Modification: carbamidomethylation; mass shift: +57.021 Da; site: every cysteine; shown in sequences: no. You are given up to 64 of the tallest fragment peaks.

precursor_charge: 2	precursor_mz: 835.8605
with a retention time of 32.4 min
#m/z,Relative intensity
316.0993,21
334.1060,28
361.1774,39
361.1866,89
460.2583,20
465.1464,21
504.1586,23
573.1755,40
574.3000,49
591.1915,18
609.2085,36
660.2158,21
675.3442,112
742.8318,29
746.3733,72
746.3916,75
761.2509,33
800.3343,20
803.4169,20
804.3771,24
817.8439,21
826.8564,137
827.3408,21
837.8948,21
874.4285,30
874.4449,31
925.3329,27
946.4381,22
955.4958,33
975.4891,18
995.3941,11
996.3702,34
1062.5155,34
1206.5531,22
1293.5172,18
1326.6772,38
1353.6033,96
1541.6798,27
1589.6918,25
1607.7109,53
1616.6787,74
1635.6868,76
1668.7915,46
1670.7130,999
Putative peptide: EGM(+15.99)MGSSTQATNVDAR (80%); alternatively EGMM(+15.99)GSSTQATNVDAR (20%)
Too few site-determining ions to place the modification firmly.
Neutral mass: 1669.706 Da
Peak annotations (first sequence):
316.0993 b(3)-H2O
334.1060 b(3)
361.1866 y(3)
460.2583 y(4)
465.1464 b(4)
504.1586 b(5)-H2O
574.3000 y(5)
591.1915 b(6)-H2O
609.2085 b(6)
675.3442 y(6)
742.8318 y(14)++
746.3733 y(7)
826.8564 precursor-H2O++
827.3408 precursor-NH3++
874.4449 y(8)
925.3329 b(9)
975.4891 y(9)
996.3702 b(10)
1062.5155 y(10)
1206.5531 y(12)
1293.5172 b(13)-NH3
1541.6798 y(15)
1670.7130 precursor

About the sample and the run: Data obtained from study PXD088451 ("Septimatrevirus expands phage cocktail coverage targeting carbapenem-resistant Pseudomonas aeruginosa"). Proteins were cut into peptides with trypsin. Data acquired on timsTOF HT.